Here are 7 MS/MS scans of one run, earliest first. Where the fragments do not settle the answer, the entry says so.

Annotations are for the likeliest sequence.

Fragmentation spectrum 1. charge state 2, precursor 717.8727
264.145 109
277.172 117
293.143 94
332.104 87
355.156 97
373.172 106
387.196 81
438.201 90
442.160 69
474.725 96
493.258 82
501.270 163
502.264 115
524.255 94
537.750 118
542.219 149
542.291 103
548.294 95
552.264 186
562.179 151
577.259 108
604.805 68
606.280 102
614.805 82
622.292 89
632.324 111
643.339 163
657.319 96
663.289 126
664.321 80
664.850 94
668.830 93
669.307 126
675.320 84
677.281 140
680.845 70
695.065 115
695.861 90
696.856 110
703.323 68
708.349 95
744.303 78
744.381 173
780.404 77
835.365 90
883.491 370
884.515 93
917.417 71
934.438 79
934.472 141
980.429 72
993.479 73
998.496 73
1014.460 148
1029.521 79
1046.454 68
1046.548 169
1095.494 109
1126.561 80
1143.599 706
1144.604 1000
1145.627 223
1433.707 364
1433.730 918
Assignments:
- 501.270: y4
- 883.491: y8
- 1046.548: y9 +Y
- 1143.599: y10 +P
- 552.264: b4
- 934.472: b8
- 1029.521: y9-NH3
- 1126.561: y10-NH3
- 632.324: y11-NH3^2
- 264.145: a2
- 1144.604: y10 13C
First choice: (cam)-PHPYPALTPEQK
Reliability: 0.35

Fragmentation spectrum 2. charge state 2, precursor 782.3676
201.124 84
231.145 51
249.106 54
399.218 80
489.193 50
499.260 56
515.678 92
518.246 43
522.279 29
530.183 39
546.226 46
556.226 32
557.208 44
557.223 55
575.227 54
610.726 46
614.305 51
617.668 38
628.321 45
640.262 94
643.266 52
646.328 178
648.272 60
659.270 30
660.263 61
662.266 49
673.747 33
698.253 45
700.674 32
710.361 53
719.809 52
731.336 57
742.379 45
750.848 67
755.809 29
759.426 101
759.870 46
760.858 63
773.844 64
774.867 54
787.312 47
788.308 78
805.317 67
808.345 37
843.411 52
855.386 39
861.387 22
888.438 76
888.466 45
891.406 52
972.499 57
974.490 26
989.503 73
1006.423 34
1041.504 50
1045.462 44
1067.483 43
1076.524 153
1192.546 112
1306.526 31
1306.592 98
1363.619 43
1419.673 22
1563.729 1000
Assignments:
- 499.260: y4
- 646.328: y5 +F
- 888.466: y7 +EL
- 989.503: y8 +T
- 1076.524: y9 +S
- 1306.592: y11 +DD
- 1419.673: y12 +L
- 575.227: b5
- 805.317: b7 +TE
- 628.321: y5-H2O
- 742.379: y6-NH3
- 557.223: b5-H2O
- 787.312: b7-H2O
- 773.844: precursor-NH3^2
- 1563.729: precursor
First choice: (cam)-SLDDSTELFTNHK
Reliability: 0.70

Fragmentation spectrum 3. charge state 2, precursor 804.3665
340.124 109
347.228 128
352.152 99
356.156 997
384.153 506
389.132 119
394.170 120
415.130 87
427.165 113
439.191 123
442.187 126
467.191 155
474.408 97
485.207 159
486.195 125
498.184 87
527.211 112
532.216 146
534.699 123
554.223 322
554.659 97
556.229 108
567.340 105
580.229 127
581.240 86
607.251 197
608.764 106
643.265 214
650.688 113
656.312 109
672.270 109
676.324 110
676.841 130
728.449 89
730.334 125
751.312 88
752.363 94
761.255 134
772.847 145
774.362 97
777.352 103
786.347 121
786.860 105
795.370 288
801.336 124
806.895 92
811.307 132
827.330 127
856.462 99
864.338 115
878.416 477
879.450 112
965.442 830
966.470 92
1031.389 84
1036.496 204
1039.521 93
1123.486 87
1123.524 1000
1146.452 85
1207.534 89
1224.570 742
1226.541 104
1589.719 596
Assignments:
- 347.228: y3 +SLK
- 878.416: y8
- 965.442: y9 +S
- 1036.496: y10 +A
- 1123.524: y11 +S
- 1224.570: y12 +T
- 384.153: b2 +(cam)-YY
- 485.207: b3 +T
- 643.265: b5 +SA
- 1031.389: b9
- 1207.534: y12-NH3
- 467.191: b3-H2O
- 554.223: b4-H2O
- 356.156: a2
- 795.370: precursor-H2O^2
First choice: (cam)-YYTSASGDEMVSLK
Reliability: 0.65

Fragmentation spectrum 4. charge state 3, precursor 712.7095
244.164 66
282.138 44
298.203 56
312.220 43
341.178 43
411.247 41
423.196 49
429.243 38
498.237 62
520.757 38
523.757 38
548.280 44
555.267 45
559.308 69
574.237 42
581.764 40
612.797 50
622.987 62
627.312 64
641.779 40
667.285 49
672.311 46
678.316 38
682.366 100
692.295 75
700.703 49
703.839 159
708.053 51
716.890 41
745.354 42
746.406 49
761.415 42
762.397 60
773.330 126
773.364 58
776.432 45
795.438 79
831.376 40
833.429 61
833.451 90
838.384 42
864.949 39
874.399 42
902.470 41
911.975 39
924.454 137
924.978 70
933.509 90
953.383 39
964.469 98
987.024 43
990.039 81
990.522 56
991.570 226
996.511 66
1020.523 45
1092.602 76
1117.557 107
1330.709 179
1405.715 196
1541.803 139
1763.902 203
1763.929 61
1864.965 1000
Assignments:
- 498.237: y4
- 682.366: y6 +LA
- 795.438: y7 +L
- 991.570: y9 +PV
- 1092.602: y10 +T
- 1330.709: y12 +HT
- 1763.929: y16
- 1864.965: y17 +T
- 1541.803: y14-H2O
- 612.797: b11-H2O^2
- 244.164: a2
First choice: (cam)-TITGFQTHTTPVLLAHGER
Reliability: 0.35

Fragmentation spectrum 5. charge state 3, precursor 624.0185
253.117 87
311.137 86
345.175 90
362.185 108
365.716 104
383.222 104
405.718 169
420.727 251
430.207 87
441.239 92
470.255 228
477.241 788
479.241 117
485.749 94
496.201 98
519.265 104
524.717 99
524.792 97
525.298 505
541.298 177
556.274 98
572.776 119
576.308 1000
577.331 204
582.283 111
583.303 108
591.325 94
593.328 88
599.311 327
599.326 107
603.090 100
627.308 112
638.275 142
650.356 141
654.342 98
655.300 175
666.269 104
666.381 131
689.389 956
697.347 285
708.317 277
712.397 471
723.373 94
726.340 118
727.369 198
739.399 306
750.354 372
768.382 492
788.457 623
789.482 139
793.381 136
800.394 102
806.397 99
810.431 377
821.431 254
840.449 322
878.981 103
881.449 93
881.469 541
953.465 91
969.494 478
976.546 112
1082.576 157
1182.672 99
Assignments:
- 477.241: y5
- 576.308: y6 +V
- 689.389: y7 +L
- 788.457: y8 +V
- 599.311: b5
- 712.397: b6 +I
- 840.449: b7 +Q
- 420.727: b7^2
- 969.494: b8 +E
- 1082.576: b9 +I
- 591.325: b10^2 +V
- 582.283: b5-NH3
- 470.255: internal QEIV
First choice: (cam)-LDKGQIQEIVLVGGSTR
Reliability: 0.45
Other contenders: LD(cam)KGQIQEIVLVGGSTR (confidence 0.20); LDK(cam)GQIQEIVLVGGSTR (confidence 0.10)
Same sequence; the site is what is uncertain.

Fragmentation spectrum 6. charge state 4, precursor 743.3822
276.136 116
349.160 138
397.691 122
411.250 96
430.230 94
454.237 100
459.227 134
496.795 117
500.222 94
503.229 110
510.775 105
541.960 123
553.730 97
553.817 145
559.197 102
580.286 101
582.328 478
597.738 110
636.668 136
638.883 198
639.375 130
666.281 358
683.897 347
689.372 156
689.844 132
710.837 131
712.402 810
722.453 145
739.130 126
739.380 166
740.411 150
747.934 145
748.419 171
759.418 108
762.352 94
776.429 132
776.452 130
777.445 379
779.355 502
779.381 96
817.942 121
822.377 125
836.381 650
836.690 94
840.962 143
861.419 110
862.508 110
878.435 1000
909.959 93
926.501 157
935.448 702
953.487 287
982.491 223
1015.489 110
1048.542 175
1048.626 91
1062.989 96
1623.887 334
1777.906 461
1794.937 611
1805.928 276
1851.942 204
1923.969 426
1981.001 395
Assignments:
- 1048.626: y9
- 582.328: y10^2 +D
- 638.883: y11^2 +I
- 712.402: y12^2 +F
- 776.429: y13^2 +Q
- 840.962: y14^2 +E
- 1794.937: y15 +N
- 1851.942: y16 +G
- 926.501: y16^2
- 1981.001: y17 +E
- 276.136: b5^2
- 1777.906: y15-NH3
- 982.491: y17-NH3^2
- 430.230: b8-H2O^2
- 580.286: b11-NH3^2
- 739.130: precursor-NH3^4
- 739.380: precursor-NH3^4 13C
First choice: LGEHNINVLEGNEQFIDAANIIKH(cam)PK
Reliability: 0.30
Other contenders: LGEHNINVLEGNEQFIDAANIIK(cam)HPK (confidence 0.05)
Same sequence; the site is what is uncertain.

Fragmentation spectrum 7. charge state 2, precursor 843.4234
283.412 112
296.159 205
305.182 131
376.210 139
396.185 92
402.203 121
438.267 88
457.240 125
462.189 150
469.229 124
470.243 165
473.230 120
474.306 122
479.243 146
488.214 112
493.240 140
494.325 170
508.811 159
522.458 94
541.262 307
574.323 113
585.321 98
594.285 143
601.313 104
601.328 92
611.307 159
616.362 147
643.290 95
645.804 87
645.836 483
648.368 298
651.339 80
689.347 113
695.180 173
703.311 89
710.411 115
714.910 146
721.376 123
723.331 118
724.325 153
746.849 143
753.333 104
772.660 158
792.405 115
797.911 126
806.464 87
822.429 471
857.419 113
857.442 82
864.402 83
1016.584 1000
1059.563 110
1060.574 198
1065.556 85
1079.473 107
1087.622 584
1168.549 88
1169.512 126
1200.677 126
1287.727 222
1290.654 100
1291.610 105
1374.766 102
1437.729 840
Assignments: -
First choice: unidentified

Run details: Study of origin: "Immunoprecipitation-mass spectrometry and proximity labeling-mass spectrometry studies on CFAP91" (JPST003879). Material from Mus musculus was analysed. The study asks which proteins interact with or lie close to the radial spoke 3 protein CFAP91 in mouse testis and sperm. Testis lysates from wild-type mice and from Cfap91 knockout mice rescued with a CFAP91-BioID2-3xFLAG transgene were immunoprecipitated with anti-FLAG. Sperm from the same genotypes were biotin-labelled and streptavidin pull-downs were analysed by LC-MS/MS. Recorded for this sample: method: nanoLC-MS/MS, timsTOF Pro. Proteolysis: trypsin.